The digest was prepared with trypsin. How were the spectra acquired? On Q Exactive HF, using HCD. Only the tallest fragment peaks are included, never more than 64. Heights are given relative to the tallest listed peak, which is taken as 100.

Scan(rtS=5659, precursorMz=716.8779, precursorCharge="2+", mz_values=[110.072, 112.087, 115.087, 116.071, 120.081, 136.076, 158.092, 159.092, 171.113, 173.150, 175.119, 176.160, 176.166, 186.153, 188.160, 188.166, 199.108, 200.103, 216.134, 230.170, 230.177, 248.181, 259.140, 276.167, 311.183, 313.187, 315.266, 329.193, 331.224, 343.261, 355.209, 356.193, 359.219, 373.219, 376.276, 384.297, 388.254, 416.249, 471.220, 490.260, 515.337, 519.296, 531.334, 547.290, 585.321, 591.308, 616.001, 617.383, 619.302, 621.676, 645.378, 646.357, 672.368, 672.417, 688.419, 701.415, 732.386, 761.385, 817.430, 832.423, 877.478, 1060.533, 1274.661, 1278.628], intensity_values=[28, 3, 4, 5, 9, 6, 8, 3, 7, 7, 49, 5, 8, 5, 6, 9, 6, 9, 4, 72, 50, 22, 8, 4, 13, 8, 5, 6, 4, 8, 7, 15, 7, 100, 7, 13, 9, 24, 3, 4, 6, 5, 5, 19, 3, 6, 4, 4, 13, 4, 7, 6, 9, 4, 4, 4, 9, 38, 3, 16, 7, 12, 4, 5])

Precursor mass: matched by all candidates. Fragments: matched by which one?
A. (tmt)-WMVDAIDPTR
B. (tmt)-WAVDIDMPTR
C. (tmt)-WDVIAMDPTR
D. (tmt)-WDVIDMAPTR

A, that is, (tmt)-WMVDAIDPTR. Matching the b and y ions to the spectrum gives 10 for A, 5 for B, 5 for C and 5 for D.

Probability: 99%
Assigned peaks: immonium R-NH3 112.087; y1-NH3 158.092; immonium W 159.092; PT-CO internal 171.113; y1 175.119; PT internal 199.108; cleaved tag 230.170; y2-NH3 259.140; y2 276.167; y3-H2O 355.209; y3-NH3 356.193; y3 373.219; a1 388.254; b1 416.249; y4-NH3 471.220; a2 519.296; b2 547.290; b3 646.357; y6 672.368; b4 761.385; b5 832.423; b7 1060.533